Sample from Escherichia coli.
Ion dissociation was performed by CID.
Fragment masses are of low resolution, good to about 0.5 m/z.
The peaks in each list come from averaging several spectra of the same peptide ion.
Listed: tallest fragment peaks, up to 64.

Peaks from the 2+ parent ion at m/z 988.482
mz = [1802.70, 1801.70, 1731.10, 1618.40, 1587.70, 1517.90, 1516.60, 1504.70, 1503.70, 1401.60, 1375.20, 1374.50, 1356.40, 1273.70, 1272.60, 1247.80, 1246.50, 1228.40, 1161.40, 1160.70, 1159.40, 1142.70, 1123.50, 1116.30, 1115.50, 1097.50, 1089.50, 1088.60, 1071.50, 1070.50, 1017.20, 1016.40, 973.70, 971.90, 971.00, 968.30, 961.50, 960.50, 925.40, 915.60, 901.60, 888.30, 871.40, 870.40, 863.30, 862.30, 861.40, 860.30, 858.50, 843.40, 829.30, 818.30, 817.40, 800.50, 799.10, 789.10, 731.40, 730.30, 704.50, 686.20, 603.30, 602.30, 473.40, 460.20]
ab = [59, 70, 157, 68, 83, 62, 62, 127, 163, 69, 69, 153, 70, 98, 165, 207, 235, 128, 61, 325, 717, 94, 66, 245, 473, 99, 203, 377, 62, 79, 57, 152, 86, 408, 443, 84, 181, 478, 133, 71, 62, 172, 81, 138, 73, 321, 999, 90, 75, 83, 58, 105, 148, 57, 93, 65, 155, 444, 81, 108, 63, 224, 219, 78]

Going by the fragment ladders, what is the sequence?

The neutral mass of the precursor (m/z 988.482, 2+) is 1974.949 Da.

y series, reading in from the C-terminus, initial value water plus a proton (19.018):
y(n) 473.40: +454.38 = a stretch of undetermined residues
y(n) 602.30: +128.90 = E
y(n) 730.30: +128.00 = K/Q
y(n) 861.40: +131.10 = M
y(n) 960.50: +99.10 = V
y(n) 1088.60: +128.10 = K/Q
y(n) 1159.40: +70.80 = A
y(n) 1272.60: +113.20 = L/I
y(n) 1401.60: +129.00 = E
y(n) 1516.60: +115.00 = D
y(n) 1587.70: +71.10 = A
Remainder from the last y ion to MH+: 388.26 = a stretch of undetermined residues

b ions in order from the N-terminus, measured from a proton (1.007):
b(n) 460.20: +459.19 = a stretch of undetermined residues
b(n) 704.50: +244.30 = perhaps D + E, or F + P, or L/I + M, or M(+15.99) + P (order unknown)
b(n) 817.40: +112.90 = L/I
b(n) 888.30: +70.90 = A
b(n) 1016.40: +128.10 = K/Q
b(n) 1115.50: +99.10 = V
b(n) 1246.50: +131.00 = M
b(n) 1374.50: +128.00 = K/Q
b(n) 1503.70: +129.20 = E
b(n) 1801.70: +298.00 = a stretch of undetermined residues
Delta (MH+ - H2O - last b): 156.25 = R

Together the steps give <gap 388.26>ADELA(K/Q)VM(K/Q)E<gap 298.00>R, with each open stretch written as its mass. Any L could be I.

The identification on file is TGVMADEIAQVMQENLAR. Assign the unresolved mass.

388.26: TGVM, 388.178 by calculation
298.00: NLA, 298.164 by calculation
Whole peptide: calculated 1974.950 Da, measured 1974.949.

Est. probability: 99%
Peak identities: 460.20 = b5, 473.40 = y4, 602.30 = y5, 603.30 = y5 13C, 686.20 = b7-H2O, 704.50 = b7, 730.30 = y6, 731.40 = y6 13C, 817.40 = b8, 843.40 = y7-H2O, 860.30 = y15++ or a9, 861.40 = y7, 862.30 = y7 13C, 870.40 = b9-H2O, 871.40 = b9-H2O 13C, 888.30 = b9, 960.50 = y8, 961.50 = y8 13C, 1016.40 = b10, 1070.50 = y9-H2O, 1088.60 = y9, 1089.50 = y9 13C, 1097.50 = b11-H2O, 1115.50 = b11, 1116.30 = b11 13C, 1159.40 = y10, 1228.40 = b12-H2O, 1246.50 = b12, 1272.60 = y11, 1273.70 = y11 13C, 1356.40 = b13-H2O, 1374.50 = b13, 1401.60 = y12, 1503.70 = b14, 1504.70 = b14 13C, 1516.60 = y13, 1587.70 = y14, 1801.70 = b17, 1802.70 = b17 13C